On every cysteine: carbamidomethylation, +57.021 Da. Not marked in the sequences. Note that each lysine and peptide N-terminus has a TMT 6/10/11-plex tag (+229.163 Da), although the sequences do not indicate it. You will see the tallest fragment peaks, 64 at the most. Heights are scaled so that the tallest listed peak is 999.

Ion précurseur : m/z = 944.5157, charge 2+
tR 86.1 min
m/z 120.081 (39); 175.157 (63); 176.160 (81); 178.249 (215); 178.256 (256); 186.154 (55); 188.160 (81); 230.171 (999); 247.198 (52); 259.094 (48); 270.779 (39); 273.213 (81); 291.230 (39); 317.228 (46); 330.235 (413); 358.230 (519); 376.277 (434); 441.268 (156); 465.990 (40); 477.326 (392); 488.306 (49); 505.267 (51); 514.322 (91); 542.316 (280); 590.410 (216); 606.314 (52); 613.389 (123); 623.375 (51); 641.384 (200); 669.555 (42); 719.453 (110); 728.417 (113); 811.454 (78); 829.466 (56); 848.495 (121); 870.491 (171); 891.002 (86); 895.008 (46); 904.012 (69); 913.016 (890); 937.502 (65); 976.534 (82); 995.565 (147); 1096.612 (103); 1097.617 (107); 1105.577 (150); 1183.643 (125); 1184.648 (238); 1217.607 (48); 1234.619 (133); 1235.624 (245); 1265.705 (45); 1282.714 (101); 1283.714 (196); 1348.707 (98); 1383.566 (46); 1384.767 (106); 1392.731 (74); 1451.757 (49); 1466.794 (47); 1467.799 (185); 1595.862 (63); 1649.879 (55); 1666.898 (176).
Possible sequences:
- QM(+15.99)TVSTFEEITK (99%)
Molecular formula: C77[13C]8H140N16[15N]2O27S; Precursor error: +5.5 ppm; Intensity explained: 53%; Bond coverage: 11 of 11; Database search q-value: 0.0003; From protein: Large ribosomal subunit protein uL2 (rplB, B8G1W9); Location: 15-26; Protein's organism: Desulfitobacterium hafniense; Residues whose order the peaks leave open: none
Annotated peaks: cleaved tag = 230.17, b1 = 358.23, y1 = 376.28, a1 = 330.24, y2 = 477.33, b3-64 = 542.32, y3 = 590.41, b4-64 = 641.38, b2-64 = 441.27, b8-64 = 1105.58, y6 = 995.57, b9-64 = 1234.62, y8 = 1183.64, y5 = 848.50, b5-64 = 728.42, y4 = 719.45, y7 iso1 = 1097.62, y7 = 1096.61, y9 = 1282.71, b7-64 = 976.53, b6-64 = 829.47, b3 = 606.31, b2 = 505.27, y11-64 = 1466.79, F immonium = 120.08

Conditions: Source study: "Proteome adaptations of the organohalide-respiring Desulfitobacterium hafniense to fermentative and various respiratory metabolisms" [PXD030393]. The material is from Desulfitobacterium hafniense DCB-2. Sample conditions: strain: DCB-2; material: cells; extract: OFF-Gel peptide fraction; fraction: 03. The proteins underwent trypsin digestion. Instrument: Orbitrap Fusion Lumos, HCD.